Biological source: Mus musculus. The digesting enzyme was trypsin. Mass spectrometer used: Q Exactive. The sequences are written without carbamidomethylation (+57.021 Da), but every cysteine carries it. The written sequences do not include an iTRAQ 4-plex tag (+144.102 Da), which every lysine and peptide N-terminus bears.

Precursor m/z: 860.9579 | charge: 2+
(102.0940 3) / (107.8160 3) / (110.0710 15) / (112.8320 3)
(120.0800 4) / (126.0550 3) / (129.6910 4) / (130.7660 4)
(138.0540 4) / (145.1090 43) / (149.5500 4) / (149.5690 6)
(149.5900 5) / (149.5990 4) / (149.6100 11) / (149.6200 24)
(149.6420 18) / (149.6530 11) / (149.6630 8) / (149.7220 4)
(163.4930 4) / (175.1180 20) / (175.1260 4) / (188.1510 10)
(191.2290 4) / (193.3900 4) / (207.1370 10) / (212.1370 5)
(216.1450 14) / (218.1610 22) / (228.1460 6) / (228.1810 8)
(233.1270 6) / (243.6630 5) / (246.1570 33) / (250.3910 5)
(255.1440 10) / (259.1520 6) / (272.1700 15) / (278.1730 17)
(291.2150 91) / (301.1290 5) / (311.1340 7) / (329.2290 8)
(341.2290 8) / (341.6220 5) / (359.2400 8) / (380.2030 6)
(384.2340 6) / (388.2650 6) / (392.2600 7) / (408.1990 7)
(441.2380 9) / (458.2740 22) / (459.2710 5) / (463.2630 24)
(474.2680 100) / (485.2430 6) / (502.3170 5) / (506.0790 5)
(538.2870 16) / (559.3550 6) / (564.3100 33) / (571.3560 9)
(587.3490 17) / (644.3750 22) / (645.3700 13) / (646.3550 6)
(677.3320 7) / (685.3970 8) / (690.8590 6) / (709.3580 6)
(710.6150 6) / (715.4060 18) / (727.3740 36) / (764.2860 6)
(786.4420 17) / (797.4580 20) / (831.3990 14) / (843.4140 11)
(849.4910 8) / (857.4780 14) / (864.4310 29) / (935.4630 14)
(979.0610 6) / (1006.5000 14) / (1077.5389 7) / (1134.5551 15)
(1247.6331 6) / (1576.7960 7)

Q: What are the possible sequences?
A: TIDLGAAAHYTGDK - 0.99

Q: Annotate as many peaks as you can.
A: [(110.0710, "H immonium"), (145.1090, "whole tag"), (218.1610, "a1"), (246.1570, "b1"), (291.2150, "y1"), (301.1290, "internal HY"), (341.2290, "b2-H2O"), (359.2400, "b2"), (463.2630, "y3"), (474.2680, "b3"), (559.3550, "a4"), (564.3100, "y4"), (587.3490, "b4"), (644.3750, "b5"), (709.3580, "y5-H2O"), (715.4060, "b6"), (727.3740, "y5"), (786.4420, "b7"), (857.4780, "b8"), (864.4310, "y6"), (935.4630, "y7"), (1006.5000, "y8"), (1077.5389, "y9"), (1134.5551, "y10"), (1247.6331, "y11")]